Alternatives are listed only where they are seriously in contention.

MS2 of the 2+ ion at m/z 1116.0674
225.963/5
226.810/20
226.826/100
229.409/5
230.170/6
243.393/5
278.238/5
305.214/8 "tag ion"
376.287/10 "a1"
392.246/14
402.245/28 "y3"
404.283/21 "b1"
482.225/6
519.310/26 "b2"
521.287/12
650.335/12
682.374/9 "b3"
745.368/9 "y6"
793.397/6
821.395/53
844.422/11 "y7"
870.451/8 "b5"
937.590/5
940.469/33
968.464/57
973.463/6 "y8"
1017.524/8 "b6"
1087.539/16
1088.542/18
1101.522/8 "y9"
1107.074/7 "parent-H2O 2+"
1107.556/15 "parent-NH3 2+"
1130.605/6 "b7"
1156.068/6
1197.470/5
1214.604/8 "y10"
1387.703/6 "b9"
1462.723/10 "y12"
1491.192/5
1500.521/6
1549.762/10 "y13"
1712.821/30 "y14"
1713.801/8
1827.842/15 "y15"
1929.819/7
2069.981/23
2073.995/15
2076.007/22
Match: [TMTpro]-VDYSTFLQEVNNDQVR
Probability correct: 99%
Lower-ranked matches: nothing close
Mods: a TMTpro tag on the N-terminus; Elemental formula: C91[13C]7H152N24[15N]2O33; Theoretical neutral mass: 2230.1191 Da; Mass error: +0.5 ppm; Bonds covered: 11 of 15; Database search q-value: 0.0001

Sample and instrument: Proteolysis: trypsin. Instrument: Orbitrap Fusion Lumos.